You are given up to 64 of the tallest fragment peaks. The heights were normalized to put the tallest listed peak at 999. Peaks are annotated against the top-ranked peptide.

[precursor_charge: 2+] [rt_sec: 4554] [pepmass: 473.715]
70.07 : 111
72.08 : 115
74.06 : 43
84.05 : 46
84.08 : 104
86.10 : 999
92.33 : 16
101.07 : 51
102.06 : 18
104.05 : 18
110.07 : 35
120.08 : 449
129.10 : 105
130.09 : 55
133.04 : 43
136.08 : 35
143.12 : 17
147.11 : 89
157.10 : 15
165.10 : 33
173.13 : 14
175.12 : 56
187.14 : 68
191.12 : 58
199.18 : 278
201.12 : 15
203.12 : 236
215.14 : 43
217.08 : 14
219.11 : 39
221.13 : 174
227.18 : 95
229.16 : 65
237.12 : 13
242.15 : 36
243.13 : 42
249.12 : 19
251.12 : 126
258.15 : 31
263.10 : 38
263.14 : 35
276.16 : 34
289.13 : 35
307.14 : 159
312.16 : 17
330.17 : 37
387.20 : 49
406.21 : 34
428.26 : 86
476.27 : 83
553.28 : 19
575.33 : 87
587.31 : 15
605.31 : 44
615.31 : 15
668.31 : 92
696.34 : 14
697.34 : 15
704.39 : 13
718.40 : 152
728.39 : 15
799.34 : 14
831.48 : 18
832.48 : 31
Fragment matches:
  72.08 immonium V
  84.08 immonium K-NH3
  104.05 immonium M
  120.08 immonium F
  129.10 y1-H2O+
  130.09 y1-NH3+
  133.04 immonium C(cam)
  147.11 y1+
  251.12 a2+
  289.13 y2-H2O+
  307.14 y2+
  406.21 y3+
  553.28 y4+
  668.31 y5+
  799.34 y6+
Putative peptide: FMDFVC(cam)K [99%]
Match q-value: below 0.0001
Protein: Sortilin-related receptor (Sorl1, O88307)
Taxon: Mus musculus
Neutral mass: 945.415 Da

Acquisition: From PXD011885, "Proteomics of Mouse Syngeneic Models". Species of origin: Mus musculus. Sample details: strain: A20; tumor type: B cell lymphoma; extract: membrane-enriched fraction. The proteins had been digested by trypsin. Measured on Q Exactive (HCD).